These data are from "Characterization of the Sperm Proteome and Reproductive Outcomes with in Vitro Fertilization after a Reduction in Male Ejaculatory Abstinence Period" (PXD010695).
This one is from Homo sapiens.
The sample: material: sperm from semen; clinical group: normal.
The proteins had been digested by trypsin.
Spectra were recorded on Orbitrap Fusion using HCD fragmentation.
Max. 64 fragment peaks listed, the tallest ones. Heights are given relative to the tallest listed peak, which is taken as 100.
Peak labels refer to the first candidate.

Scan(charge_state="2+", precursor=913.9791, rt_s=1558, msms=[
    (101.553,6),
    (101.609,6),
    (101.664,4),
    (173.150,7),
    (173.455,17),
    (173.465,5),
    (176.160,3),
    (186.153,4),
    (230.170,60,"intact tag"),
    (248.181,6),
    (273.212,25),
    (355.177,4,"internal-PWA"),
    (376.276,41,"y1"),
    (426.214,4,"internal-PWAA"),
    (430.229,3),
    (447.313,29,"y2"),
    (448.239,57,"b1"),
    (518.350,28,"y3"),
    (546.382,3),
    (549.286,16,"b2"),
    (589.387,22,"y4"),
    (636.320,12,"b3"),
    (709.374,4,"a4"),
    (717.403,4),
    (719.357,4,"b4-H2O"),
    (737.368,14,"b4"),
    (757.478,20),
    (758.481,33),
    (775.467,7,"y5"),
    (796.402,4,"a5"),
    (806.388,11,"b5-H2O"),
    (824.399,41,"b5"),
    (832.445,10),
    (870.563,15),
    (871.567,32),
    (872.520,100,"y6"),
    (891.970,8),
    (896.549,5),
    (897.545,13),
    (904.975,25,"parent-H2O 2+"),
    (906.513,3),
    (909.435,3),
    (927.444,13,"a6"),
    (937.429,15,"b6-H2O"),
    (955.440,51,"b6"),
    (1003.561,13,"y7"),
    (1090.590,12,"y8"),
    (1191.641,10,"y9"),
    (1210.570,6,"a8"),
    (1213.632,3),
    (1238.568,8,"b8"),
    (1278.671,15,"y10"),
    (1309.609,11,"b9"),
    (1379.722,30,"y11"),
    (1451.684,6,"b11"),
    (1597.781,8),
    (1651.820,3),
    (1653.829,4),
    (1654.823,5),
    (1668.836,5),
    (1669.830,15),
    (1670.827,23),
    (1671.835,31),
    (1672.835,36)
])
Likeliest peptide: [+229.1629]-W[+31.9898]TSTSMPWAAAK[+229.1629]
Conf.: fairly confident, 90%
Runners-up: none found
Modifications: a TMT 6/10/11-plex tag on the N-terminus, dioxidation on W1 and a TMT 6/10/11-plex tag on K12; Calculated mass: 1825.9439 Da; Error: -0.1 ppm; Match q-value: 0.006; Protein: Isoaspartyl peptidase/L-asparaginase (ASRGL1, Q7L266); Organism: Homo sapiens; Observed mass: 1825.944 Da; Residues the ladder does not order: none